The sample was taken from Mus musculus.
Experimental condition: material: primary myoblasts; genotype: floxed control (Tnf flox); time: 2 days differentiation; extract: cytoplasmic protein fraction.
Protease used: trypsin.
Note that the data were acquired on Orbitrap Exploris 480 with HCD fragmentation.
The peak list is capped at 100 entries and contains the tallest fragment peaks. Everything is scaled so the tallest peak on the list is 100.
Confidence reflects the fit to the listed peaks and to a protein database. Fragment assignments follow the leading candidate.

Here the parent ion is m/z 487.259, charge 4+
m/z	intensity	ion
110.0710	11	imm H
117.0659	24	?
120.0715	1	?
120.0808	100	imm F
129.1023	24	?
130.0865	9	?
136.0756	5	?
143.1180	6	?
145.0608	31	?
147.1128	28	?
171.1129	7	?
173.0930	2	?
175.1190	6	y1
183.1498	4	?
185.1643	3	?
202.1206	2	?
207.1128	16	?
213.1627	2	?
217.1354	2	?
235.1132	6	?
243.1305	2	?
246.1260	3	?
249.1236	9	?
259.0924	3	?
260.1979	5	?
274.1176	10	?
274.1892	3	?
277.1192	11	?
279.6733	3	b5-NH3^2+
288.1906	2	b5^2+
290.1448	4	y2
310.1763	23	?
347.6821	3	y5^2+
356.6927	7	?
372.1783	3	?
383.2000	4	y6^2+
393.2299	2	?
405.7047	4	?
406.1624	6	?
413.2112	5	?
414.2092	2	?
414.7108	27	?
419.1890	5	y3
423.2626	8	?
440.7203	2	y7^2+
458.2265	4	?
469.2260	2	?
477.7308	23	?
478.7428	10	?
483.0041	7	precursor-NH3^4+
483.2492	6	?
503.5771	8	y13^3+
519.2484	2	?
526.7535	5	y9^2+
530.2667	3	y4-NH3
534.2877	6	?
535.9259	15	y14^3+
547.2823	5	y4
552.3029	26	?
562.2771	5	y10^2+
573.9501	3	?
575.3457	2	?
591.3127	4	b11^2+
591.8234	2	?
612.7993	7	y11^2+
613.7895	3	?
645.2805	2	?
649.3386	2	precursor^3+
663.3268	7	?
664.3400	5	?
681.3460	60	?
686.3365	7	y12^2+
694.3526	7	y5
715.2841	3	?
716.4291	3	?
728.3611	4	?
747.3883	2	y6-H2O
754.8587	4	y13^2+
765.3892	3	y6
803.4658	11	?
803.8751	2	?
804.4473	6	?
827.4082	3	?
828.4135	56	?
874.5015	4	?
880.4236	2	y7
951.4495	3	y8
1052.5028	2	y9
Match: KVIPHFTATADAFKEDR [99%]
Modifications: none | Elemental formula: C88H136N24O26 | Calculated mass: 1945.0058 Da | Matched intensity: 29% | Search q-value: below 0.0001 | Species: Mus musculus | Precursor neutral mass: 1945.007 Da | Order not fixed by the main ion series: K1-I3
Probable co-eluting peptide: GSFEEIYK, 2+, precursor 486.74. Ions: b2 = 145.0608 | y1 = 147.1128 | y2 = 310.1763 | y3 = 423.2626 | y4 = 552.3029 | y5 = 681.3460 | y6 = 828.4135